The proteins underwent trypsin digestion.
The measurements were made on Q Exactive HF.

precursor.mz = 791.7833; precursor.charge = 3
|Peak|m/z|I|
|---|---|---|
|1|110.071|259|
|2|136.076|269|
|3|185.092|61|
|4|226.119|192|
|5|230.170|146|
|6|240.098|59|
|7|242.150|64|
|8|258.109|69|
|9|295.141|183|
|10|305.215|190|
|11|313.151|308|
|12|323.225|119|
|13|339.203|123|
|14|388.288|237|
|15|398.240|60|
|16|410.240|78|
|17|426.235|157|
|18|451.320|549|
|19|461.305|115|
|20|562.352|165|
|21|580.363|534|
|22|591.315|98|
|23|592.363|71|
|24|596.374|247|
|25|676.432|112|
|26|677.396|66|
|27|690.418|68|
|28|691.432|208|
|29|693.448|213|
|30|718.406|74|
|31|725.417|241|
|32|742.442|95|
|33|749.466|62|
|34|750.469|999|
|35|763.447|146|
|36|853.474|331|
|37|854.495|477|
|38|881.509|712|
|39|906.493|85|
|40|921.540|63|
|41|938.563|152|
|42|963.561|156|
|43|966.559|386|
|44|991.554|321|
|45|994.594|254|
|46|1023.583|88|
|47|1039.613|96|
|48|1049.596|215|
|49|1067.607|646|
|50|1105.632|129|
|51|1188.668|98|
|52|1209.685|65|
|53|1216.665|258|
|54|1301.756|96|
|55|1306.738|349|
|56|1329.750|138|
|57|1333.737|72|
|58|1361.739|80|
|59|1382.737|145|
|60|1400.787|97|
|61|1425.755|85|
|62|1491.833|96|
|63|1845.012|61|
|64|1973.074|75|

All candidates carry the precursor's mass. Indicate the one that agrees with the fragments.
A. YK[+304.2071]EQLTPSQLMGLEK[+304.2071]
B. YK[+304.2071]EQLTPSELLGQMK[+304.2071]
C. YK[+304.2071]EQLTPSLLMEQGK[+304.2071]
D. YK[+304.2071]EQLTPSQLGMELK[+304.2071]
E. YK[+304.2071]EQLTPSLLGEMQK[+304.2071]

Best fit: A

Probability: 99%
Peak labels: y1+ (451.320); y2+ (580.363); y3+ (693.448); y4+ (750.469); y5+ (881.509); y6+ (994.594); y8+ (1209.685); y9+ (1306.738); y14++ (1105.632); b2+ (596.374); b3+ (725.417); b4+ (853.474); b5+ (966.559); b6+ (1067.607); y2-H2O+ (562.352); b6-H2O+ (1049.596); b9-H2O+ (1361.739); a5+ (938.563); a6+ (1039.613); int(PS) (185.092); int(EQ-H2O) (240.098); int(QL) (242.150); int(EQ) (258.109); int(PSQ-H2O) (295.141); int(PSQ) (313.151); int(PSQL) (426.235); immonium Y (136.076); tag ion (305.215)